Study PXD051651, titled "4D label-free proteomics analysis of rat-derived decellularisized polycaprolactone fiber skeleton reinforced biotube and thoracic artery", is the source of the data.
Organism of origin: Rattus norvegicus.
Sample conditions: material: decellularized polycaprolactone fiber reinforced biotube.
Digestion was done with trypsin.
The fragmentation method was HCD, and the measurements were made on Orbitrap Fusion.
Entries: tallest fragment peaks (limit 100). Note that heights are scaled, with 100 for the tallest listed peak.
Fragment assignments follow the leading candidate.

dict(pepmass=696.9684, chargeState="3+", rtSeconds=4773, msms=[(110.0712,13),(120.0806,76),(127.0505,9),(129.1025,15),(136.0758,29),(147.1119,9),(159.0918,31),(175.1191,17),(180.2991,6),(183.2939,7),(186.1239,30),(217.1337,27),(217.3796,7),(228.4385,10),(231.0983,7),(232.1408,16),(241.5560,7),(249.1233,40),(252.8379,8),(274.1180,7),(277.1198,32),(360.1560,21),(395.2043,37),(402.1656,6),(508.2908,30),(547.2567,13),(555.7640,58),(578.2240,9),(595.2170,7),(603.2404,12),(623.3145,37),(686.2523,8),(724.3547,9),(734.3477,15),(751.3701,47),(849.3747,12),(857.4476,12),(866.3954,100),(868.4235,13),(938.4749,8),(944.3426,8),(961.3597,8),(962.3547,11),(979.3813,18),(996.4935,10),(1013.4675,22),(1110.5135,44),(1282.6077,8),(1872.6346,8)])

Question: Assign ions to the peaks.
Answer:
y1 +R 175.1191
y2 +G 232.1408
y3 +Y 395.2043
y4 +I 508.2908
y5 +D 623.3145
y6 +Q 751.3701
y7 +D 866.3954
y8 +F 1013.4675
y9 +P 1110.5135
y9 2+ 555.7640
b2 +FE 277.1198
b4 +WD 578.2240
b8 979.3813
y6-NH3 734.3477
y7-NH3 849.3747
y9-NH3 2+ 547.2567
b8-H2O 961.3597
b8-NH3 962.3547
a2 249.1233
int. TE 231.0983
int. PFD 360.1560
int. PFDQD 603.2404
immonium F 120.0806
immonium Y 136.0758
immonium W 159.0918

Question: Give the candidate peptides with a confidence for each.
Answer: FEWDTEGNPFDQDIYGR - very strong, 99%

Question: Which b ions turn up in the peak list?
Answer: b2, b4 and b8.

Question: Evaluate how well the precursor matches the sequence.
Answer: m/z (calc) = 696.9693; error = -1.3 ppm.